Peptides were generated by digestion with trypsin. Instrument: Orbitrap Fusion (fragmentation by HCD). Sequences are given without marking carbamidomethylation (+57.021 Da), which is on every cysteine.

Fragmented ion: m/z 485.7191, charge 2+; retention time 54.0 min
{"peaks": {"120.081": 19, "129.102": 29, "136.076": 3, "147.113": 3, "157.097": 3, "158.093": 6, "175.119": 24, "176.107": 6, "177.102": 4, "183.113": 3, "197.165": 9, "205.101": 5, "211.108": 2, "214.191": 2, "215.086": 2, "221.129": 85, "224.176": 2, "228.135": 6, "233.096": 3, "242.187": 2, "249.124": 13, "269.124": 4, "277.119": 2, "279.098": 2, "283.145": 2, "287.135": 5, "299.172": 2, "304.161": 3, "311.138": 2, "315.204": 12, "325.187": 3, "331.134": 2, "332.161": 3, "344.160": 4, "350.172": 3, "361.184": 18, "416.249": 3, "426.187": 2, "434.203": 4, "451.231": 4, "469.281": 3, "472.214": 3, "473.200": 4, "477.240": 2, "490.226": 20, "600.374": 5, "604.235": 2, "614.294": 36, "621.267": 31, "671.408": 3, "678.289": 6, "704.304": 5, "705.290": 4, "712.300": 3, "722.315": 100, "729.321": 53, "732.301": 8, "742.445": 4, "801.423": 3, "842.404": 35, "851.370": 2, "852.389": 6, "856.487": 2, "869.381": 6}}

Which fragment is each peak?
m/z 175.119: y1+ +R
m/z 304.161: y2+ +E
m/z 361.184: y3+ +G
m/z 490.226: y4+ +E
m/z 621.267: y5+ +M
m/z 311.138: y5++
m/z 722.315: y6+ +T
m/z 869.381: y7+ +F
m/z 249.124: b2+ +TF
m/z 350.172: b3+ +T
m/z 158.093: y1-NH3+
m/z 287.135: y2-NH3+
m/z 344.160: y3-NH3+
m/z 472.214: y4-H2O+
m/z 473.200: y4-NH3+
m/z 604.235: y5-NH3+
m/z 704.304: y6-H2O+
m/z 705.290: y6-NH3+
m/z 851.370: y7-H2O+
m/z 426.187: y7-H2O++
m/z 332.161: b3-H2O+
m/z 221.129: a2+
m/z 205.101: internal TM-CO
m/z 215.086: internal TM-H2O
m/z 233.096: internal TM
m/z 120.081: immonium F

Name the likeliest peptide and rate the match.
TFTMEGER (confidence 99%)
Looks chimeric with: KIDYFER [z=2] - b2+ 242.187, y3+ 451.231, y4+ 614.294, y5+ 729.321, y6+ 842.404